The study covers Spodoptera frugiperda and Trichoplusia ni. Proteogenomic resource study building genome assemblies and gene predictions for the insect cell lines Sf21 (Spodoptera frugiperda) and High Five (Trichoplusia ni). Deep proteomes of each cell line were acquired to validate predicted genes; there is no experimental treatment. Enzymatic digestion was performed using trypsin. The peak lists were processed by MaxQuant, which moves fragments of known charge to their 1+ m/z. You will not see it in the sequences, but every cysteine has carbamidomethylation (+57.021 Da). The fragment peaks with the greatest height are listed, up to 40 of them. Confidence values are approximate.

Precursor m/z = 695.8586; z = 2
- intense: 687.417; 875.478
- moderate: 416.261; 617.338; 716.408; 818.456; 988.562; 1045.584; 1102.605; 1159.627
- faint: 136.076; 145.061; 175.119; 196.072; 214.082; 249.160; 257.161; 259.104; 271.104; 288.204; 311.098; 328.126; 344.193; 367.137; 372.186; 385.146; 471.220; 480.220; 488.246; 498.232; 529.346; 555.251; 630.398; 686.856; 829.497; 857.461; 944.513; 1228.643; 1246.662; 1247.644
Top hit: GSSGGGLGMGTLGALR
Probability: 99%
Molecular formula: C56H99N19O20S; Theoretical neutral mass: 1389.7034 Da; Mass error: -0.6 ppm; Bond coverage: 13 of 15; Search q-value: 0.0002; Source protein: Protein PRRC2C-like (LOC113493000, A0A7E5VE28); Residues: 214-229; Protein's organism: Trichoplusia ni; Precursor neutral mass: 1389.703 Da
What each peak is: 875.478 [y9], 687.417 [y7], 818.456 [y8], 1045.584 [y11], 988.562 [y10], 1102.605 [y12], 1159.627 [y13], 416.261 [y4], 498.232 [b7-H2O], 529.346 [y5], 630.398 [y6], 175.119 [y1], 857.461 [y9-H2O], 214.082 [b3-H2O], 259.104 [int(SGGG)], 1228.643 [y14-H2O], 385.146 [b6-H2O], 555.251 [b8-H2O], 328.126 [b5-H2O], 271.104 [b4-H2O], 1246.662 [y14], 686.856 [parent-H2O++], 288.204 [y2], 145.061 [b2]